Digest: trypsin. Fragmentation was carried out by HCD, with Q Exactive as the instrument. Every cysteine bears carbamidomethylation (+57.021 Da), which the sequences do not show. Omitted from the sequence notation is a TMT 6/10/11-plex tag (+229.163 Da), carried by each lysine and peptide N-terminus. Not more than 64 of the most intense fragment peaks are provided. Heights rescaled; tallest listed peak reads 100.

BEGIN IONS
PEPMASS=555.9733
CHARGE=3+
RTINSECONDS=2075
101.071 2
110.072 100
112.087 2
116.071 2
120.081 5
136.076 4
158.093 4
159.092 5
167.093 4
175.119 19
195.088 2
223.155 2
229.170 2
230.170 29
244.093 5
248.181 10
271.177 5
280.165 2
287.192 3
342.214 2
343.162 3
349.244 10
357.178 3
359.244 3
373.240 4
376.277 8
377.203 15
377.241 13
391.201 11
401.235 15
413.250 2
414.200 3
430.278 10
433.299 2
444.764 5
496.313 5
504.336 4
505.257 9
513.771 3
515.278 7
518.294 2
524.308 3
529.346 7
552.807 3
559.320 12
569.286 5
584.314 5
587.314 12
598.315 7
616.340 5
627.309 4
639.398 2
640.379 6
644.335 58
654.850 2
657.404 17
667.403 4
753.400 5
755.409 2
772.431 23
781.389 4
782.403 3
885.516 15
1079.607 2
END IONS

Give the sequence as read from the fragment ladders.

The precursor sits at m/z 555.9733 with charge 3+, so the neutral mass is 1664.898 Da.

From a start of water plus a proton (19.018), the y ions read from the C-terminal end:
y1 175.119: +156.101 = R
y3 359.244: +184.125 = a gap that may be A + L/I (this step gives no order)
y4 430.278: +71.034 = A
y5 529.346: +99.068 = V
y6 657.404: +128.058 = Q
y7 772.431: +115.027 = D
y8 885.516: +113.085 = L/I
Final y -> MH+: 780.39 = a gap, not read here

b ladder as read from the N-terminus, with a proton (1.007) as the base:
b1 287.192: +286.185 = G with the terminal +229.16
b2 401.235: +114.043 = N
b3 587.314: +186.079 = W
b4 644.335: +57.021 = G
b5 781.389: +137.054 = H

The steps fix GNWGHLDQVA<184.125>R, where a mass stands for residues that they leave open. Read L as L or I.

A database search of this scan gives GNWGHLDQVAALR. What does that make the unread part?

AL weighs 184.121, for the gap of 184.125.
The peptide's calculated mass is 1664.895 Da.

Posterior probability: 0.99
Annotated peaks:
immonium Q	101.071
immonium H	110.072
immonium R-NH3	112.087
y1-NH3	158.093
immonium W	159.092
internal-GH-CO	167.093
y1	175.119
internal-GH	195.088
tag ion	230.170
internal-DQ	244.093
y2-NH3	271.177
b1	287.192
y3-NH3	342.214
internal-DQV	343.162
internal-LDQ	357.178
y3	359.244
a2	373.240
b5^2+	391.201
b2	401.235
y4-NH3	413.250
internal-DQVA	414.200
y4	430.278
b7^2+	505.257
y5	529.346
a3	559.320
b8^2+	569.286
b3	587.314
a4	616.340
b4-NH3	627.309
y6-NH3	640.379
b4	644.335
y6	657.404
a5	753.400
y7-NH3	755.409
y7	772.431
b5	781.389
y8	885.516